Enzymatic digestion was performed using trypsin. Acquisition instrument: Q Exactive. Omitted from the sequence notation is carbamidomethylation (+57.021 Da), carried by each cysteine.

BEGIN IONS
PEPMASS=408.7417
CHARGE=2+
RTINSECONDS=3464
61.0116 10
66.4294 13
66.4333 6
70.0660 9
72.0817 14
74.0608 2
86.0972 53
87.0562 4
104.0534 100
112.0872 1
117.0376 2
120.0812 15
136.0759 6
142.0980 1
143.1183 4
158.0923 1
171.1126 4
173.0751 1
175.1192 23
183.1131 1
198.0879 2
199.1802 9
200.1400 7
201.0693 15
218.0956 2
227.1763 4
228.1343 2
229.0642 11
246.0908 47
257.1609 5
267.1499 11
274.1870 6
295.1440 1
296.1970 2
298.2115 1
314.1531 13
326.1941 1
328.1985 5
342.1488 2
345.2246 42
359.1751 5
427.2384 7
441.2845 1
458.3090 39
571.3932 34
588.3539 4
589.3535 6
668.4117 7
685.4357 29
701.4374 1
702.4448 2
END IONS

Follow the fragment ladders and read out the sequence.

For the precursor at m/z 408.7417 in charge state 2+, the neutral mass is 815.469 Da.

y series, read from the C-terminus, beginning at water plus a proton (19.018):
y1 175.1192: +156.1014 = R
y2 274.1870: +99.0678 = V
y3 345.2246: +71.0376 = A
y4 458.3090: +113.0844 = L/I
y5 571.3932: +113.0842 = L/I
y6 685.4357: +114.0425 = N
MH+ - last y ion: 131.04 = M

Reading from the N-terminal end, the b series starts at a proton (1.007):
b2 246.0908: +245.0835 = a gap that may be M + N (this step gives no order)
b3 359.1751: +113.0843 = L/I

Peptide: MNLLAVR | calculated mass: 815.469 Da. The masses do not tell L from I, so that choice is not read from the ladders.

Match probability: 0.99
What each peak is:
104.0534: imm. M
86.0972: imm. L/I
246.0908: b2
345.2246: y3
458.3090: y4
571.3932: y5
685.4357: y6
175.1192: y1
72.0817: imm. V
229.0642: b2-NH3
199.1802: LL-CO internal
668.4117: y6-NH3
200.1400: NL-CO internal
274.1870: y2
328.1985: y3-NH3
359.1751: b3
257.1609: y2-NH3
143.1183: AV-CO internal
87.0562: imm. N
171.1126: AV internal
227.1763: LL internal
228.1343: NL internal
218.0956: a2
342.1488: b3-NH3
158.0923: y1-NH3
441.2845: y4-NH3
298.2115: LLA internal
112.0872: imm. R-NH3